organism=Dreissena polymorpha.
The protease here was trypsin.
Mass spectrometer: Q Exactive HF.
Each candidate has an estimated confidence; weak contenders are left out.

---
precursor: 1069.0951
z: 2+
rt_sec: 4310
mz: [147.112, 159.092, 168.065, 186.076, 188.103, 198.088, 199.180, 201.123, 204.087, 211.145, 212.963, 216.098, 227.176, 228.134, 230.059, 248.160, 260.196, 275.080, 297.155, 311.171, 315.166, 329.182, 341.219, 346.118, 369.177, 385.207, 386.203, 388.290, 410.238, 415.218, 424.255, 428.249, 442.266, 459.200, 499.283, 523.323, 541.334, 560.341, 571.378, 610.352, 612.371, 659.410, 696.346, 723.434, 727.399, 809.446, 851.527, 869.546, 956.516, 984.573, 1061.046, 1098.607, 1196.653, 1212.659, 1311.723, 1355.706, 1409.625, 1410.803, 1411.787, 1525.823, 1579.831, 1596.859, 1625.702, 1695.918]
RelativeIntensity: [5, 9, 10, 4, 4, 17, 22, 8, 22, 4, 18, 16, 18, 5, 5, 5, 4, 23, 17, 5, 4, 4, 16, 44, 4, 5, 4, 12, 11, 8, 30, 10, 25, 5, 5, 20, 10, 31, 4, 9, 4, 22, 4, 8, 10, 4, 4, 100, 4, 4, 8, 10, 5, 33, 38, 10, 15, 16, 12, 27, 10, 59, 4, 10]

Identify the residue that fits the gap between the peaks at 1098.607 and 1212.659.
Taking the difference yields 114.052, in agreement with asparagine (N), residue mass 114.043.

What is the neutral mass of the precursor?
The m/z less the proton mass (1.00728), all multiplied by 2, is 2136.176 Da.

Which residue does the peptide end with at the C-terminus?
Lysine, K.

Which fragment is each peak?
147.112: y1; 260.196: y2; 388.290: y3; 560.341: y5; 659.410: y6; 869.546: y8; 984.573: y9; 1098.607: y10; 1212.659: y11; 1311.723: y12; 1410.803: y13; 1525.823: y14; 1596.859: y15; 1695.918: y16; 227.176: b2; 341.219: b3; 442.266: b4; 541.334: b5; 612.371: b6; 727.399: b7; 1579.831: y15-17; 424.255: b4-18; 523.323: b5-18; 809.446: b8-17; 199.180: a2; 188.103: int. NT-28; 198.088: int. NT-18; 201.123: int. TV; 211.145: int. PI; 216.098: int. NT; 228.134: int. IN; 297.155: int. NTV-18; 311.171: int. INT-18; 315.166: int. NTV; 329.182: int. INT; 385.207: int. VADV; 386.203: int. NTVA; 428.249: int. INTV; 610.352: int. PIVGDK

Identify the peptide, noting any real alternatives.
LINTVADVVNNDPIVGDKLK
How sure: 99%
Runners-up: -

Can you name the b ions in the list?
b2, b3, b4, b5, b6 and b7.

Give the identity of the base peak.
Peak m/z 869.546 -> y8: the last 8 residues (PIVGDKLK), charge 1+.

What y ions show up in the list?
y1, y2, y3, y5, y6, y8, y9, y10, y11, y12, y13, y14, y15 and y16.

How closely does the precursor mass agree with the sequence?
Error in ppm: -1.6 (calculated m/z 1069.0968).